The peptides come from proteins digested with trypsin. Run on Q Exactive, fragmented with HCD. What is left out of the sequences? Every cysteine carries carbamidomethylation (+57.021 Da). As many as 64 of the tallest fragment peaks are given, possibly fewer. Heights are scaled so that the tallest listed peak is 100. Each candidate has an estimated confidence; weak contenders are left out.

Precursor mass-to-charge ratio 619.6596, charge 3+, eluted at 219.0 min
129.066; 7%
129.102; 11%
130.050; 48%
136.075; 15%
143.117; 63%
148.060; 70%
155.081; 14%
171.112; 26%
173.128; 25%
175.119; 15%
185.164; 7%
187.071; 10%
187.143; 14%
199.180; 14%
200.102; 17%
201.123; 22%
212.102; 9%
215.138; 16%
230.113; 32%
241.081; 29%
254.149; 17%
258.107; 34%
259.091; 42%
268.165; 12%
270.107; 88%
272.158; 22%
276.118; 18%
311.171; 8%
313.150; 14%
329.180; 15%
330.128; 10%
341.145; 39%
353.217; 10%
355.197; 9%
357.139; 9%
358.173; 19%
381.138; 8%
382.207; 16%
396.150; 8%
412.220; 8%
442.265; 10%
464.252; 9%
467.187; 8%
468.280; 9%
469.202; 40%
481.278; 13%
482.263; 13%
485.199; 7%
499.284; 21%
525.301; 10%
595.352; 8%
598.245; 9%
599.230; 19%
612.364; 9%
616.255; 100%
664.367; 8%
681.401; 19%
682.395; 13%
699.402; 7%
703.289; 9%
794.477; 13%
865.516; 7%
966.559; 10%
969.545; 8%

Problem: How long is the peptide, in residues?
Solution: Residues: 19.

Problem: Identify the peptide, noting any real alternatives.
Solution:
#1 GLTQVLSLATLGSPGDAQE (confidence 99%)

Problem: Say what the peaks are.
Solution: 130.050 y1-H2O; 143.117 a2; 148.060 y1; 155.081 int. PG; 171.112 b2; 173.128 int. LS-CO; 187.071 int. DA; 187.143 int. LT-CO; 200.102 int. AQ; 201.123 int. LS; 212.102 int. TQ-H2O; 215.138 int. LT; 230.113 int. TQ; 254.149 b3-H2O; 258.107 y2-H2O; 259.091 y2-NH3; 270.107 int. PGD; 272.158 b3; 276.118 y2; 311.171 int. TQV-H2O; 329.180 int. TQV; 330.128 y3-NH3; 341.145 int. PGDA; 355.197 int. LGSP; 357.139 int. SPGD; 382.207 b4-H2O; 442.265 int. LTQV; 469.202 int. PGDAQ; 481.278 b5-H2O; 482.263 b5-NH3; 499.284 b5; 595.352 b6-NH3; 598.245 y6-H2O; 599.230 y6-NH3; 612.364 b6; 616.255 y6; 681.401 b7-H2O; 699.402 b7; 703.289 y7; 794.477 b8-H2O; 865.516 b9-H2O; 966.559 b10-H2O

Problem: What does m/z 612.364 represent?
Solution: m/z 612.364 is labelled b6, which refers to the first 6 residues (GLTQVL), charge 1+.